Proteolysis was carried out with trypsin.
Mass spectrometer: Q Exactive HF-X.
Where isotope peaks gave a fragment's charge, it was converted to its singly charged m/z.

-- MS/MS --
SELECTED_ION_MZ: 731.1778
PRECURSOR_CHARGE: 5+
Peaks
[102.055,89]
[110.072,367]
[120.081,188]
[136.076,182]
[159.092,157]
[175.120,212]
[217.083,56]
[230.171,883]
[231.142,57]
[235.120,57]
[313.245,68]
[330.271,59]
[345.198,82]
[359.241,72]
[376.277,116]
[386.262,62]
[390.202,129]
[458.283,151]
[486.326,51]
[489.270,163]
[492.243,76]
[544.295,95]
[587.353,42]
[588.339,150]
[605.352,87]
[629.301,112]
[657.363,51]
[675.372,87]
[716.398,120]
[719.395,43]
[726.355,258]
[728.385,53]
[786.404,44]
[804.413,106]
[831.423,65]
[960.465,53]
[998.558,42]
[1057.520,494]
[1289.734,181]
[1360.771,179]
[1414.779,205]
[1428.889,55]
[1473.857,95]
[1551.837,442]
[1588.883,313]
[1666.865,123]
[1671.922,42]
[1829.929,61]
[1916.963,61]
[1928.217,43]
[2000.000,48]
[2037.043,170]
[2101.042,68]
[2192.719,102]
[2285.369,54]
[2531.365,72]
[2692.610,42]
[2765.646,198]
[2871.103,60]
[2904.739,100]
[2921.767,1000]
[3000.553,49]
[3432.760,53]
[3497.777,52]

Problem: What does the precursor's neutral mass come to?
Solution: 3650.853 Da. Working: subtract the proton mass 1.00728 from the m/z, then multiply by 5.

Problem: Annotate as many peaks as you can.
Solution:
102.055,Imm-E
110.072,Imm-H
136.076,Imm-Y
175.120,y1
217.083,internal SE
230.171,intact tag
359.241,y3
390.202,b1
486.326,internal AGK(tmt)
489.270,b2
587.353,y5
588.339,b3
657.363,b4-H2O
675.372,b4
716.398,y6
786.404,b5-H2O
804.413,b5
831.423,y7
960.465,y8
1057.520,y9
1289.734,b8
1360.771,b9
1414.779,y10
1473.857,b10
1551.837,y11
1588.883,b11
1666.865,y12
1671.922,b12-CH4SO
1829.929,y13
1916.963,y14
2000.000,y15-CH4SO
2037.043,b15-CH4SO
2101.042,b15
2531.365,b17-CH4SO
3000.553,y23-CH4SO

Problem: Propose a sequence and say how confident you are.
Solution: {"(tmt)-C(cam)VVSEAGK(tmt)ALDM(ox)SYDHK(tmt)PEDEVELAR": 0.99}

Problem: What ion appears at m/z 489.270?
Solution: m/z 489.270 is assigned as b2, that is, the first 2 residues (CV), charge 1+.

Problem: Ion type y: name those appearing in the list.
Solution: y1, y3, y5, y6, y7, y8, y9, y10, y11, y12, y13 and y14.

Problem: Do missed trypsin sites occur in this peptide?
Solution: Cleavage did not occur after K8; the total is 1.

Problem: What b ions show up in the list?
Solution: b1, b2, b3, b4, b5, b8, b9, b10, b11 and b15.